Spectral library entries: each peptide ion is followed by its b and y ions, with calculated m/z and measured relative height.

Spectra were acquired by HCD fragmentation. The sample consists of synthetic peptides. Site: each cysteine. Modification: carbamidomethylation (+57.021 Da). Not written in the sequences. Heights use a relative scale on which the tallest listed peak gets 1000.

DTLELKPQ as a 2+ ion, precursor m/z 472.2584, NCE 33
1) 147.0764,40 y1
2) 217.0819,300 b2
3) 244.1292,1000 y2
4) 330.1660,30 b3
5) 364.2211,50 y6++
6) 372.2242,220 y3
7) 459.2086,30 b4
8) 485.3082,280 y4
9) 614.3508,290 y5
10) 727.4349,110 y6

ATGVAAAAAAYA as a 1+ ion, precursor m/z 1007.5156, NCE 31
1) 329.1819,200 b4
2) 400.2191,320 b5
3) 471.2562,710 b6
4) 542.2933,1000 b7
5) 613.3304,1000 b8
6) 684.3675,740 b9
7) 755.4046,210 b10

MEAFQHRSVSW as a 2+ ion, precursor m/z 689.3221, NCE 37
1) 205.0972,290 y1
2) 261.0904,1000 b2
3) 292.1292,250 y2
4) 332.1275,590 b3
5) 386.1985,30 y6++
6) 450.7109,50 b7++
7) 478.2296,40 y4
8) 494.2269,130 b8++
9) 523.7620,30 y8++
10) 559.2805,30 y9++
11) 587.2771,30 b10++
12) 634.3307,280 y5
13) 771.3896,630 y6
14) 899.4482,450 y7
15) 987.4465,40 b8
16) 1046.5166,410 y8
17) 1117.5537,450 y9
18) 1246.5963,140 y10

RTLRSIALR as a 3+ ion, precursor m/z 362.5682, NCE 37
1) 175.1190,1000 y1
2) 258.1561,120 b2
3) 264.1743,120 b4++
4) 288.2030,260 y2
5) 307.6903,90 b5++
6) 359.2401,510 y3
7) 364.2323,90 b6++
8) 371.2401,210 b3
9) 399.7509,150 b7++
10) 414.7743,70 y7++
11) 456.2929,40 b8++
12) 465.2982,220 y8++
13) 472.3242,140 y4
14) 559.3562,270 y5
15) 727.4573,40 b6
16) 798.4944,20 b7

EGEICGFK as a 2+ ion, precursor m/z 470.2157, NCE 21
1) 147.1128,100 y1
2) 187.0713,30 b2
3) 294.1812,50 y2
4) 312.6623,80 y5++
5) 316.1139,30 b3
6) 351.2027,480 y3
7) 377.1836,20 y6++
8) 405.6944,20 y7++
9) 511.2333,1000 y4
10) 624.3174,250 y5
11) 753.3600,60 y6
12) 810.3815,40 y7

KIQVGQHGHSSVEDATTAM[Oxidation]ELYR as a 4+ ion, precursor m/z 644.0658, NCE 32
1) 175.1190,260 y1
2) 242.1863,70 b2
3) 338.1823,300 y2
4) 364.1758,160 y5++
5) 370.2449,50 b3
6) 387.2037,50 b11+++
7) 396.2298,20 b7++
8) 399.6944,130 y6++
9) 424.7405,30 b8++
10) 450.2182,100 y7++
11) 451.2664,230 y3
12) 463.2408,50 b13+++
13) 469.3133,50 b4
14) 493.2700,80 b9++
15) 500.7420,40 y8++
16) 501.5831,530 b14+++
17) 525.2621,130 b15+++
18) 536.7859,80 b10++
19) 558.9446,60 b16+++
20) 580.3090,730 y4
21) 629.8362,170 b12++
22) 658.2953,50 y11++
23) 694.3575,210 b13++
24) 708.3323,70 b20+++
25) 727.3444,670 y5
26) 751.3456,50 y13++
27) 751.8710,1000 b14++
28) 787.3895,580 b15++
29) 791.4523,50 b7
30) 798.3815,530 y6
31) 800.3814,100 b22+++
32) 837.9133,160 b16++
33) 848.4737,40 b8
34) 888.4372,50 b17++
35) 899.4291,410 y7
36) 923.9557,50 b18++
37) 985.5327,30 b9
38) 1000.4768,130 y8
39) 1061.9948,30 b20++

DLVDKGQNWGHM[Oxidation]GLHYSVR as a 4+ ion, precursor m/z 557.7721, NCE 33
1) 175.1190,250 y1
2) 229.1183,630 b2
3) 331.1745,180 y5++
4) 361.2194,160 y3
5) 372.5187,50 y9+++
6) 416.2272,60 y7++
7) 443.2137,60 b4
8) 489.7449,180 y8++
9) 524.2827,550 y4
10) 558.2744,1000 y9++
11) 586.7851,550 y10++
12) 595.9583,550 y15+++
13) 634.3005,780 y16+++
14) 661.3416,440 y5
15) 667.3234,820 y17+++
16) 679.8248,200 y11++
17) 727.8277,80 b13++
18) 736.8463,150 y12++
19) 756.3887,60 b7
20) 774.4257,110 y6
21) 829.3862,550 y14++
22) 831.4471,300 y7
23) 870.4316,130 b8
24) 893.4337,90 y15++
25) 978.4825,140 y8

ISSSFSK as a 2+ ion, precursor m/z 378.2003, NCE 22
1) 147.1128,20 y1
2) 201.1234,170 b2
3) 234.1448,30 y2
4) 381.2133,20 y3
5) 468.2453,40 y4
6) 555.2773,480 y5
7) 642.3093,1000 y6

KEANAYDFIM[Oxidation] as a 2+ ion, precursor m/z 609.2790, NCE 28
1) 166.0532,1000 y1
2) 279.1373,260 y2
3) 329.1819,30 b3
4) 396.6798,20 b7++
5) 426.2057,50 y3
6) 443.2249,10 b4
7) 470.2140,20 b8++
8) 514.2620,60 b5
9) 541.2327,30 y4
10) 677.3253,70 b6
11) 704.2960,20 y5
12) 775.3331,20 y6
13) 792.3522,190 b7
14) 939.4207,350 b8
15) 1052.5048,400 b9

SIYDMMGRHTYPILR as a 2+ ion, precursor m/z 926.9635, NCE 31
1) 175.1190,590 y1
2) 201.1234,110 b2
3) 288.2030,40 y2
4) 479.2137,90 b4
5) 498.3398,160 y4
6) 528.3091,40 y8++
7) 596.7655,30 b10++
8) 610.2542,40 b5
9) 661.4032,80 y5
10) 678.2972,80 b11++
11) 687.8603,1000 y11++
12) 726.8235,60 b12++
13) 745.3738,40 y12++
14) 762.4509,90 y6
15) 783.3656,80 b13++
16) 826.9055,70 y13++
17) 839.9077,40 b14++
18) 899.5098,260 y7
19) 954.4172,110 b8
20) 1192.5238,30 b10
21) 1355.5872,150 b11
22) 1565.7239,30 b13
23) 1652.8036,30 y13
24) 1678.8080,80 b14

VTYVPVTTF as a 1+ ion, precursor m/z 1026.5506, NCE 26
1) 364.1867,160 b3
2) 368.1816,70 y3
3) 463.2551,140 b4
4) 560.3079,70 b5
5) 564.3028,1000 y5
6) 659.3763,50 b6
7) 663.3712,50 y6
8) 760.4240,30 b7
9) 861.4716,20 b8

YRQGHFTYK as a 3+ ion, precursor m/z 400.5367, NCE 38
1) 147.1128,691 y1
2) 310.1761,400 y2
3) 320.1717,345 b2
4) 321.6590,709 b5++
5) 348.1792,18 y5++
6) 395.1932,200 b6++
7) 411.2238,182 y3
8) 445.7170,36 b7++
9) 448.2303,127 b3
10) 505.2518,509 b4
11) 558.2922,91 y4
12) 642.3107,1000 b5
13) 789.3791,18 b6

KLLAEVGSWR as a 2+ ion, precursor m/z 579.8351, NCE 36
1) 175.1190,120 y1
2) 242.1863,90 b2
3) 355.2704,60 b3
4) 361.1983,20 y2
5) 426.3075,40 b4
6) 448.2303,30 y3
7) 505.2518,170 y4
8) 555.3501,20 b5
9) 604.3202,270 y5
10) 654.4185,10 b6
11) 733.3628,290 y6
12) 804.3999,620 y7
13) 917.4839,1000 y8
14) 1030.5680,420 y9

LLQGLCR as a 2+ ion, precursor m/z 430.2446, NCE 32
1) 175.1190,250 y1
2) 227.1754,140 b2
3) 317.1605,20 y5++
4) 335.1496,150 y2
5) 355.2340,10 b3
6) 373.7025,10 y6++
7) 448.2337,60 y3
8) 505.2551,700 y4
9) 633.3137,1000 y5
10) 746.3978,210 y6